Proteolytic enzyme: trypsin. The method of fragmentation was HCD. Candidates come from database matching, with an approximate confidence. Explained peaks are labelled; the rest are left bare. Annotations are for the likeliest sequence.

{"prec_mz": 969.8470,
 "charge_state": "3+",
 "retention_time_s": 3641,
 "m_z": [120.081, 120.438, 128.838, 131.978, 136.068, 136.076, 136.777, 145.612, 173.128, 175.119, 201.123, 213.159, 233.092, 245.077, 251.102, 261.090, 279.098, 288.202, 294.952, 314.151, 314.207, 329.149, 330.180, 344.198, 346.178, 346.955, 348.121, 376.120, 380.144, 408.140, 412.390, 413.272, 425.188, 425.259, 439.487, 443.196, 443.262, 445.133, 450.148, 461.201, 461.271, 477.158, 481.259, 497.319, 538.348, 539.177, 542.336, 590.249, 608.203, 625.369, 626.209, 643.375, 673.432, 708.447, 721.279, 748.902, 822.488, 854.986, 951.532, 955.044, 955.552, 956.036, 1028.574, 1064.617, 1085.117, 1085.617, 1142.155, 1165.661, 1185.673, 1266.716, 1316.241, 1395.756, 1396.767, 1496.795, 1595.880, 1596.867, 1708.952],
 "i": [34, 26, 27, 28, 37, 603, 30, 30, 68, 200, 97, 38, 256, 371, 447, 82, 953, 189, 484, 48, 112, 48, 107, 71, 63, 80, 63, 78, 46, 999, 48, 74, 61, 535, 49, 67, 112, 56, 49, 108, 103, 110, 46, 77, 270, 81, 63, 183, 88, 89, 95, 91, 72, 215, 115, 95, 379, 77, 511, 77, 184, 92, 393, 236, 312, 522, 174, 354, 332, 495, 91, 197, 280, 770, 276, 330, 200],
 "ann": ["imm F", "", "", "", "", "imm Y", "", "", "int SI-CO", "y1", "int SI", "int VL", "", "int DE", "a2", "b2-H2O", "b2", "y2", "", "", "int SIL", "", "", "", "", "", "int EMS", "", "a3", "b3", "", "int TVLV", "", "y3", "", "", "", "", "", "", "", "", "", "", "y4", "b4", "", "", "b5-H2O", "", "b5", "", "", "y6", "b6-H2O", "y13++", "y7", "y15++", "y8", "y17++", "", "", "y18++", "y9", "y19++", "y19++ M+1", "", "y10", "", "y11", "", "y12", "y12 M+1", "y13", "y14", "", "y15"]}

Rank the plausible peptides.
YDEMSILFTVLVTETTLENGLIHLR, 0.99

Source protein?
DNA polymerase subunit gamma-2 (POLG2, Q9UHN1), residues 432 to 456.

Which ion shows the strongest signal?
It is b3 at m/z 408.140: the first 3 residues (YDE), charge 1+.

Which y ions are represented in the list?
y1, y2, y3, y4, y6, y7, y8, y9, y10, y11, y12, y13, y14, y15, y17, y18 and y19.

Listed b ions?
b2, b3, b4 and b5.